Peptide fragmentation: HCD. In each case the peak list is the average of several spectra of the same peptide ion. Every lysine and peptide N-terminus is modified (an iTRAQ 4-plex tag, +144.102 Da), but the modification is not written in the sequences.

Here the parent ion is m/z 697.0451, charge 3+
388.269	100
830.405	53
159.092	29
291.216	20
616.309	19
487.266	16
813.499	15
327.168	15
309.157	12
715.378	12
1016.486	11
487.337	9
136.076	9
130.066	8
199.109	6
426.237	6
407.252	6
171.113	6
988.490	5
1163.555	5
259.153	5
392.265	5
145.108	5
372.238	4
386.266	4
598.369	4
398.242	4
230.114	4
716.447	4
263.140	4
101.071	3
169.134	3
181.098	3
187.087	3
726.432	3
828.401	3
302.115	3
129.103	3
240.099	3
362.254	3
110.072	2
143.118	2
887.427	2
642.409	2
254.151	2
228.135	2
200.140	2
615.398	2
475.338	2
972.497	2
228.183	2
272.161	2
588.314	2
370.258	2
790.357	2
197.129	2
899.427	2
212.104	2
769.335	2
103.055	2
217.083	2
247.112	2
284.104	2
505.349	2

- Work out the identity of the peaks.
    101.07 imm(Q)
  145.11 cleaved tag
  159.09 imm(W)
  169.13 VP-CO internal
  171.11 PT-CO internal
  181.10 PT-H2O internal
  197.13 VP internal
  199.11 PT internal
  200.14 QV-CO internal
  212.10 TQ-H2O internal
  228.14 QV internal
  230.11 TQ internal
  259.15 b1
  291.22 y1
  302.12 DW internal
  309.16 PTQ-H2O internal
  327.17 PTQ internal
  370.26 y2-H2O
  372.24 b2
  388.27 y2
  407.25 y6++
  426.24 PTQV internal
  487.27 b3
  487.34 y3
  588.31 a4
  598.37 y4-NH3
  615.40 y4
  616.31 b4
  715.38 b5
  716.45 y5
  813.50 y6
  830.41 b6
  988.49 a7
  1016.49 b7
  1163.56 b8

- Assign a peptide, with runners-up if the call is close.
  * NIDEVDWFLPTQVPK, confident, 99%